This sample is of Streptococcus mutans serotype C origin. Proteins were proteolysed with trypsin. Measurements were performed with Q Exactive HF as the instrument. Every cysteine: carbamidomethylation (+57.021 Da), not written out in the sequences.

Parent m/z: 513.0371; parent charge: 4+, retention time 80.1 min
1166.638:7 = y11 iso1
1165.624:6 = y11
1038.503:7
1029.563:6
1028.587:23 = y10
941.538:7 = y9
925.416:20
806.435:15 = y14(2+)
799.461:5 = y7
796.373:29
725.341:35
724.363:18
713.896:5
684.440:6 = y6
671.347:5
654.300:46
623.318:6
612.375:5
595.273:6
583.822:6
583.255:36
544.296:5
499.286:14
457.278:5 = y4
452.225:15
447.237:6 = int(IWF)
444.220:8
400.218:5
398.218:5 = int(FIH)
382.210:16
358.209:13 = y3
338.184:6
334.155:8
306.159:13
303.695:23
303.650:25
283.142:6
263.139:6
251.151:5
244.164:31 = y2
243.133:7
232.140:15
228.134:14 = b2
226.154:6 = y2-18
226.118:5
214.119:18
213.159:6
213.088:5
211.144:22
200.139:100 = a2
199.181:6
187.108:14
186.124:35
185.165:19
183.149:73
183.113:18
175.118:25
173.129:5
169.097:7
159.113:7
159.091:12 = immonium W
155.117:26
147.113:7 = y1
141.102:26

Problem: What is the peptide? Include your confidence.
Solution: NIPIWFIHSAADKVVNPK (prob. 0.99)
Probably co-isolated: NVSVVIEAAAMNYR/3 at m/z 512.93, with y1 175.118, b2 214.119, y2 338.184, b4 400.218, y3 452.225, b5 499.286, b6 612.375, y5 654.300, y6 725.341, y7 796.373, y8 925.416, y9 1038.503